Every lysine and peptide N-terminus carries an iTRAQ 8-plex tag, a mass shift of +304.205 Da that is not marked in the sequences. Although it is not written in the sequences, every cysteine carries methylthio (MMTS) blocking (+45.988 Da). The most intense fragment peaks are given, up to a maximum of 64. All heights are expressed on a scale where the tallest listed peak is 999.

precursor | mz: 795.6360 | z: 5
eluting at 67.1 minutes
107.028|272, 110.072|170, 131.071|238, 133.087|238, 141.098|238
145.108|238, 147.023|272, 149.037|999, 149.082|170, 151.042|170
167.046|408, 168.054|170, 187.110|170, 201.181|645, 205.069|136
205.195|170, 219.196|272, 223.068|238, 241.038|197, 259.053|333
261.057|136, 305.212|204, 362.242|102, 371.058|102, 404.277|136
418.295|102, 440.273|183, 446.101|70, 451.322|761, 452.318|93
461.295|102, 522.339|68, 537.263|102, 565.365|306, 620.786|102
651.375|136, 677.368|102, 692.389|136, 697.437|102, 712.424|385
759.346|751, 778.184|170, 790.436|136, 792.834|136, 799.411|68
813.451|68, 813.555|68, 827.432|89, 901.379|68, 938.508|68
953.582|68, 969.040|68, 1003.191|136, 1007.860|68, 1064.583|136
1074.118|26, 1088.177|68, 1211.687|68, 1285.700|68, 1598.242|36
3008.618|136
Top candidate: VGTDLLEEEITKFEEHVQSVDIAAFNK
Posterior probability: 90%
Not ruled out: none close
Chemical formula: C157[13C]21H285N42[15N]3O56 | Calculated monoisotopic mass: 3973.1452 Da | Precursor error: -0.4 ppm | Bonds covered: 10 of 26 | From protein: Elongation factor 1-delta (EEF1D, P29692) | Protein's organism: Homo sapiens | Neutral mass: 3973.144 Da | Order not shown by the fragments: T3-D4, L5-E8, E9-K12, F13-D21, I22-A23
Peaks accounted for:
  451.322 y1
  712.424 y3
  565.365 y2
  305.212 tag ion
  110.072 Imm-H
  404.277 b1
  1003.191 b21³⁺
  1064.583 b23³⁺
  461.295 b2
  677.368 b4
  938.508 y19³⁺
  969.040 b12²⁺

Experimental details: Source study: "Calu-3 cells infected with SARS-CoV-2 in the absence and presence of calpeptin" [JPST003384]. The origin of the sample is Homo sapiens. The sample was digested using trypsin. MS used: TripleTOF 5600.